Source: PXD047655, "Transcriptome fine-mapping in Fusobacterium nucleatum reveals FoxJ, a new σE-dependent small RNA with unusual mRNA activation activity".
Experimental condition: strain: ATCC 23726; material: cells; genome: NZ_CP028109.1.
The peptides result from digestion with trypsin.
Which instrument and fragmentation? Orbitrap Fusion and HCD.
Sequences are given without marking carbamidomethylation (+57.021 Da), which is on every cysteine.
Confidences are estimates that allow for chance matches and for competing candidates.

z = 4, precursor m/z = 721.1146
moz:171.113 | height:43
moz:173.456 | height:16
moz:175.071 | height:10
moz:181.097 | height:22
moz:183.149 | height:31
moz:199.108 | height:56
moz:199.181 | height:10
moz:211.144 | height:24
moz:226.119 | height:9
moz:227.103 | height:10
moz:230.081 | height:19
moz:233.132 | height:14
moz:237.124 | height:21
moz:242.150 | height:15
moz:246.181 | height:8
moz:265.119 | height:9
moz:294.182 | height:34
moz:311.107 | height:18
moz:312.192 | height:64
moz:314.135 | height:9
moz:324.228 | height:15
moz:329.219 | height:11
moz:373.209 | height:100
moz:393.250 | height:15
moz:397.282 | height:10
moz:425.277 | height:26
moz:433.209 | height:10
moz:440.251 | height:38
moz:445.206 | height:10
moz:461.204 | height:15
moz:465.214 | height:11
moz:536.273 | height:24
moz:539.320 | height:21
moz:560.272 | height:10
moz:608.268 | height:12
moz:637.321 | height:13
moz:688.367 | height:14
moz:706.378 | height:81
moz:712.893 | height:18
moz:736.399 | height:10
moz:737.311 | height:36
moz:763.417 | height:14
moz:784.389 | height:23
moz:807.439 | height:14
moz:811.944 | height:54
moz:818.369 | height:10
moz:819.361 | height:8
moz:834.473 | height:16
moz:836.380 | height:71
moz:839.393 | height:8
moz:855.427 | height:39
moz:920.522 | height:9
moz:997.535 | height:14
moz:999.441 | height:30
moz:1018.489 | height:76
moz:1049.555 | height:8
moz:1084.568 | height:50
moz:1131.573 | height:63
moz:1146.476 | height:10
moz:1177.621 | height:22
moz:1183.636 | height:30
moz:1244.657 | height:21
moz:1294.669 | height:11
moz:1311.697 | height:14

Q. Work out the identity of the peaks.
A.
| m/z | ion |
|---|---|
| 246.181 | y2 +VK |
| 393.250 | y3 +F |
| 706.378 | y6 +PTD |
| 834.473 | y7 +K |
| 997.535 | y8 +Y |
| 1084.568 | y9 +S |
| 1183.636 | y10 +V |
| 1311.697 | y11 +Q |
| 712.893 | y12++ +L |
| 763.417 | y13++ +T |
| 811.944 | y14++ +P |
| 445.206 | b4 |
| 608.268 | b5 +Y |
| 737.311 | b6 +E |
| 836.380 | b7 +V |
| 999.441 | b8 +Y |
| 1146.476 | b9 +M[+15.9949] |
| 688.367 | y6-H2O |
| 1294.669 | y11-NH3 |
| 818.369 | b7-H2O |
| 175.071 | a2 |
| 314.135 | internal PTD |
| 440.251 | internal PTLQ |
| 461.204 | internal PTDF |
| 539.320 | internal PTLQV |
| 560.272 | internal PTDFV |

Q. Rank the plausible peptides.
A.
  DSNKYEVYM[+15.9949]LPTLQVSYKPTDFVK (prob. 99%)
Likely co-fragmented peptide: TPILYAFTYPEK, charge 2, m/z 721.88; its peaks: b2 199.108, b3 312.192, y3 373.209, b4 425.277, y4 536.273, y5 637.321, y6 784.389, y7 855.427, y8 1018.489, y9 1131.573, y10 1244.657